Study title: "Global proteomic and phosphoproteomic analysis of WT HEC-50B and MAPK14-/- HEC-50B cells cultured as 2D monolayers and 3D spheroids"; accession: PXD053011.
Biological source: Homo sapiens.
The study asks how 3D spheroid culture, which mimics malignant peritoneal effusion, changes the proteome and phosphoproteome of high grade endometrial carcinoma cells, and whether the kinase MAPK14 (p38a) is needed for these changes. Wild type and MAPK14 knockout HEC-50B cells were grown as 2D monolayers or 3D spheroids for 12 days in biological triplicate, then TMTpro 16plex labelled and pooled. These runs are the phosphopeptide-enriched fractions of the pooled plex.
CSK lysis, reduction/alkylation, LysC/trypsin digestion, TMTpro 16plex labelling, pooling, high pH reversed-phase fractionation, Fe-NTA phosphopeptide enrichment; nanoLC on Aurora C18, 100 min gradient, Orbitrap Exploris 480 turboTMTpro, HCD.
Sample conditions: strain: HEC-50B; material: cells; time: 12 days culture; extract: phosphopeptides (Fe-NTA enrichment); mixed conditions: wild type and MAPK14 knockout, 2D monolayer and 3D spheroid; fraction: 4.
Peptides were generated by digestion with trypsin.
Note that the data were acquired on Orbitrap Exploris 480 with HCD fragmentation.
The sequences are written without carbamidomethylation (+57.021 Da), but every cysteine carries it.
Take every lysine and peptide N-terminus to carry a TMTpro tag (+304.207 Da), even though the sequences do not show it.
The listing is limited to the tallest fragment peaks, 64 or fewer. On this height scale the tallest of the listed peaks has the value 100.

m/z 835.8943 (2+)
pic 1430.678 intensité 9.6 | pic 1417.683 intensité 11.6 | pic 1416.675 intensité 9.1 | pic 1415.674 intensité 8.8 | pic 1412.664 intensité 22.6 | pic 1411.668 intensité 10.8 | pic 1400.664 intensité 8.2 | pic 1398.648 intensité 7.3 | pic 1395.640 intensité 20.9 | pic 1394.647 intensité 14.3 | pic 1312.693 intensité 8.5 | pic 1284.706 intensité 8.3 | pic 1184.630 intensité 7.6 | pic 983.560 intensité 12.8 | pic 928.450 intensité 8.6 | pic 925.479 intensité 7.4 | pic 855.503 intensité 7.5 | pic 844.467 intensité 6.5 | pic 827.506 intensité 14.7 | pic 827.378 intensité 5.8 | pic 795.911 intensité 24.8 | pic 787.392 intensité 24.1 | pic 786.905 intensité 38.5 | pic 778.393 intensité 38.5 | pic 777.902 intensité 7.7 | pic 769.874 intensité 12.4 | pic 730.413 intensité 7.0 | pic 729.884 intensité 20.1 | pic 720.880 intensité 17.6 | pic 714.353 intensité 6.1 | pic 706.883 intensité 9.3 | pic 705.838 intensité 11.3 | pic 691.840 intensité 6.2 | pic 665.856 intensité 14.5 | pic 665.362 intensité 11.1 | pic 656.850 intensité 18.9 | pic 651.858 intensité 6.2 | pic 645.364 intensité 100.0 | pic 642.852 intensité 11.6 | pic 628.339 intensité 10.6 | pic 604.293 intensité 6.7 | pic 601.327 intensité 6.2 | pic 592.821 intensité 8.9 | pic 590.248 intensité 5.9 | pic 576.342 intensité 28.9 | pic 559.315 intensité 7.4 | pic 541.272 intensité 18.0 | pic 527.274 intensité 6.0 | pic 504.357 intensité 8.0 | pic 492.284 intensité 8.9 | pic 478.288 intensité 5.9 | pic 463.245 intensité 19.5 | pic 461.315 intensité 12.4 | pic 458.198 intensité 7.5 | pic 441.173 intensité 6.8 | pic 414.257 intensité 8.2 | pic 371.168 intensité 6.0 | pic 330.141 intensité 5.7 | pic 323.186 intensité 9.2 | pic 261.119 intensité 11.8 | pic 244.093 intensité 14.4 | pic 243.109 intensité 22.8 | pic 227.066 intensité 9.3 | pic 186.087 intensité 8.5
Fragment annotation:
internal QG 186.09
y2-18 243.11
y2-17 244.09
y2 261.12
internal QGSG 330.14
y3-18 371.17
b1 461.32
b6-98^2 492.28
b6^2 541.27
b2-17 559.32
b2 576.34
y6 590.25
b9-98^2 592.82
b8-18^2 604.29
b3-98 645.36
b10-98^2 656.85
b10^2 705.84
b11-98^2 720.88
b11^2 769.87
parent-98^2 786.91
parent-17^2 827.38
b5-98 855.50
y9 928.45
b6-98 983.56
b9-98 1184.63
b10-98 1312.69
Likeliest peptide: RDS[Phospho]PLQGSGQQN
Assignment confidence: secure
Chemical formula: C58[13C]7H109N20[15N]2O27P; Precursor error: -0.3 ppm; Explained intensity: 48%; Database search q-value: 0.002; From protein: Mitogen-activated protein kinase kinase kinase kinase 4 (MAP4K4, O95819); Location: 637-648; Taxon: Homo sapiens; Order not shown by the fragments: P4-Q6, G7-Q10